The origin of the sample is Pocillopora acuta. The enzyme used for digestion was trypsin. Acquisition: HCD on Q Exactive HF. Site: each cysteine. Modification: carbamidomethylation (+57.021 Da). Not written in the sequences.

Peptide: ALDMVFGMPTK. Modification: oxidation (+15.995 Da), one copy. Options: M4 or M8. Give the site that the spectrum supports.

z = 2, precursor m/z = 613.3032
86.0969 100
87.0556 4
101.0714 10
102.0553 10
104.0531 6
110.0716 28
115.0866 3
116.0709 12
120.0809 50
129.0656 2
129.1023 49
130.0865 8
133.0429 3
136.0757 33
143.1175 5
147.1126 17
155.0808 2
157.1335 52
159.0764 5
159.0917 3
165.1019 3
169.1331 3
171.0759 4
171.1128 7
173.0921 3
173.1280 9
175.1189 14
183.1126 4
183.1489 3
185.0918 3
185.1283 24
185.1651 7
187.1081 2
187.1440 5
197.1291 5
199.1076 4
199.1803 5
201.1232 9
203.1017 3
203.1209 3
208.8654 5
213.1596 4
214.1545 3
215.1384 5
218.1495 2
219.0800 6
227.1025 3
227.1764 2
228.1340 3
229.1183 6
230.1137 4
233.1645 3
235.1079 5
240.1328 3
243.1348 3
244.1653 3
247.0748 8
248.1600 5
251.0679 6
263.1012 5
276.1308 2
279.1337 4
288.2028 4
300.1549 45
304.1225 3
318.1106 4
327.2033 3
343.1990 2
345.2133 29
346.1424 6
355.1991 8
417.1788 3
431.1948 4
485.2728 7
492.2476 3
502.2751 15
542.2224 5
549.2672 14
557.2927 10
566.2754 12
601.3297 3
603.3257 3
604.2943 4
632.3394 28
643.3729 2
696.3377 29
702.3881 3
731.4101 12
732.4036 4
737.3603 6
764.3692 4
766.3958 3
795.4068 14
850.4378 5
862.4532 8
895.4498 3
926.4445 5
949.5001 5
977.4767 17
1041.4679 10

The peptide is ALDMVFGM[+15.9949]PTK; the site is M8. On the basis of y5 at 549.2672, y6 at 696.3377 and y7 at 795.4068, the site that fits is M8, not M4.

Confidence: 99%
Fragment assignments:
86.0969  imm L/I
104.0531  imm M
120.0809  imm F
129.1023  y1-H2O
130.0865  y1-NH3
147.1126  y1
157.1335  a2
171.1128  internal-PT-CO
185.1283  b2
199.1076  internal-PT
201.1232  internal-LD-CO
219.0800  internal-DM-CO
229.1183  internal-LD
247.0748  internal-DM
248.1600  y2
300.1549  b3
327.2033  y3-H2O
345.2133  y3
346.1424  internal-DMV
431.1948  b4
485.2728  y5-CH4SO
492.2476  y4
549.2672  y5
604.2943  prec-H2O^2
632.3394  y6-CH4SO
696.3377  y6
731.4101  y7-CH4SO
795.4068  y7
862.4532  y8-CH4SO
926.4445  y8
977.4767  y9-CH4SO
1041.4679  y9